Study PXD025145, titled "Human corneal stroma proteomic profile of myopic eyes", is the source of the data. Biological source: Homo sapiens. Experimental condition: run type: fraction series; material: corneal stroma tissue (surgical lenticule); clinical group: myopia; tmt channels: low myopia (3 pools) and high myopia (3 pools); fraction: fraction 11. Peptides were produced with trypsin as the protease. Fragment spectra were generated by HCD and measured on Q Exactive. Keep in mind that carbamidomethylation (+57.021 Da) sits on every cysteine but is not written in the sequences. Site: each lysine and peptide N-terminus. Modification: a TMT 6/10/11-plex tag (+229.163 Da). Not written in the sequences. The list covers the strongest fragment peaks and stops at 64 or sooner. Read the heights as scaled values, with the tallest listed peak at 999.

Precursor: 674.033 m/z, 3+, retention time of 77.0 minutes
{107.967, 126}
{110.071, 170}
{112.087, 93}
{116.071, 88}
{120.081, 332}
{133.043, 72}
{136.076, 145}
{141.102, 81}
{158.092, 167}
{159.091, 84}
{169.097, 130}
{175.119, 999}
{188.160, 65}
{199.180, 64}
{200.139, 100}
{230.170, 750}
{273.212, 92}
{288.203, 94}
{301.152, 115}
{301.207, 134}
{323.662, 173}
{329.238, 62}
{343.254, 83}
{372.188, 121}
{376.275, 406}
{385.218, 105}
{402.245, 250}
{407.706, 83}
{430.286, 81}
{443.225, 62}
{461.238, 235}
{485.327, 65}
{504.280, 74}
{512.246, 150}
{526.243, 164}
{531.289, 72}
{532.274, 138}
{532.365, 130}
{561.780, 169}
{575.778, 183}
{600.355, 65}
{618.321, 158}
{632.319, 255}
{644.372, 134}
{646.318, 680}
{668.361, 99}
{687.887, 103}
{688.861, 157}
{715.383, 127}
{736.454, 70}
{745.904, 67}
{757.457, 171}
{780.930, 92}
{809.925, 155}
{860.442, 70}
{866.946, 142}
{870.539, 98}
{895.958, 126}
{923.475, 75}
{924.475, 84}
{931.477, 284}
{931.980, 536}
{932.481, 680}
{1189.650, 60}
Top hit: unidentified